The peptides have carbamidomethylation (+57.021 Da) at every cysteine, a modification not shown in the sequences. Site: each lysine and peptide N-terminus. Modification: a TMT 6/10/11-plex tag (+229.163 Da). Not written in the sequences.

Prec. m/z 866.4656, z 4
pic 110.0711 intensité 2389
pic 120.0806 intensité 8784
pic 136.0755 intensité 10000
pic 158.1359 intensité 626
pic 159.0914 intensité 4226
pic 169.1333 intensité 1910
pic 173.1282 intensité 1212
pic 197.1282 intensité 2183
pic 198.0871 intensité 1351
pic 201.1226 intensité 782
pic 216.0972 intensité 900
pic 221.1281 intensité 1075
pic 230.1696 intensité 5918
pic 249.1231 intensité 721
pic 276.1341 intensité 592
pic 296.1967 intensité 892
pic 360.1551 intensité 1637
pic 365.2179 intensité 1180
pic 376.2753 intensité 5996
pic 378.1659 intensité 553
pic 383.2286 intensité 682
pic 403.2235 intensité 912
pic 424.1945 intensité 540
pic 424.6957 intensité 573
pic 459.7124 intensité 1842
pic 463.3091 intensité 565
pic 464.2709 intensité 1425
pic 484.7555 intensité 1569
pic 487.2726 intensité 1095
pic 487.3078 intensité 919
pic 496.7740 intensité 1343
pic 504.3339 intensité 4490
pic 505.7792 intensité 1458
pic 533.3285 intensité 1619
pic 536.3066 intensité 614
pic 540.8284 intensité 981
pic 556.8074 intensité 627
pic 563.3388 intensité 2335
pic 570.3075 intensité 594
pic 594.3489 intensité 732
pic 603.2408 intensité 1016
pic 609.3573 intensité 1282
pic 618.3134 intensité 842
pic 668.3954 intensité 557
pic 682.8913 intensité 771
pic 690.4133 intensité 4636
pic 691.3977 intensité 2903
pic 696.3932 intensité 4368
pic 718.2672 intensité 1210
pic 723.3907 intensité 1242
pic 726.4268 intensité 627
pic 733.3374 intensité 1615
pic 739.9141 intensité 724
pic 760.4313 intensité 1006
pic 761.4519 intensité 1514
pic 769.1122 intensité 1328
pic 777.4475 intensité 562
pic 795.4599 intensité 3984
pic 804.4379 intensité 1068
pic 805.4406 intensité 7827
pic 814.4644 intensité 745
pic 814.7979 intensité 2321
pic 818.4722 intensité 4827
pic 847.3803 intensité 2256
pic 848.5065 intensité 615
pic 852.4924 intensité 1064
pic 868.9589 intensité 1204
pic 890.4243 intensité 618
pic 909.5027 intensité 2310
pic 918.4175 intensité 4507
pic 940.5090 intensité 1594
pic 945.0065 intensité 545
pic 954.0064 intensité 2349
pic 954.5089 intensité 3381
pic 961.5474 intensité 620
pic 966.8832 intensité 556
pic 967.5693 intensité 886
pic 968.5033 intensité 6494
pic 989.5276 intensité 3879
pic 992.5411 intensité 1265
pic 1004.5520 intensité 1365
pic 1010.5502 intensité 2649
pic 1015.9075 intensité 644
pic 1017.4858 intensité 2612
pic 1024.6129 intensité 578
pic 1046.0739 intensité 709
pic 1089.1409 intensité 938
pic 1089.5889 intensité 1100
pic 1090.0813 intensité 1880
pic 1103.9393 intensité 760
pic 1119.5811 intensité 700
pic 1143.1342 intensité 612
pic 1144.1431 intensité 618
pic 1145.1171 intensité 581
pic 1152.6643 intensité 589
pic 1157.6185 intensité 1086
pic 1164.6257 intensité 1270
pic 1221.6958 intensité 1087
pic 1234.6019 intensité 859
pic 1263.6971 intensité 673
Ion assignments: 376.2753 [y1], 463.3091 [y2], 594.3489 [y3], 723.3907 [y4], 540.8284 [y5^2+], 609.3573 [y6^2+], 682.8913 [y7^2+], 739.9141 [y8^2+], 804.4379 [y9^2+], 868.9589 [y10^2+], 954.0064 [y12^2+], 989.5276 [y13^2+], 1046.0739 [y14^2+], 1089.5889 [y15^2+], 533.3285 [b3], 696.3932 [b4], 795.4599 [b5], 909.5027 [b6], 1010.5502 [b7], 1157.6185 [b8], 945.0065 [y12-18^2+], 777.4475 [b5-18], 992.5411 [b7-18], 668.3954 [a4], 110.0711 [H immonium], 120.0806 [F immonium], 136.0755 [Y immonium], 230.1696 [intact tag], 954.5089 [y12^2+ M+1], 1090.0813 [y15^2+ M+1]
Ranking:
  VGFYVNTFQSIAGLEENFHKEMSK, 99%
PTMs: only the fixed ones | Chemical formula: C150[13C]12H247N34[15N]3O44S | Monoisotopic mass: 3461.8262 Da | Error: +2.0 ppm | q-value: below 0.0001 | Species: Mus musculus | Residues whose order the peaks leave open: V1-F3, G13-L14

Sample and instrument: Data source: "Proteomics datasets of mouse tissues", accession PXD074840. This one is from Mus musculus. Recorded for this sample: strain: C57BL/6N; sex: male and female mixed in TMT set. enzyme=trypsin. For these measurements the instrument was Orbitrap Exploris 240 and fragmentation was done by HCD.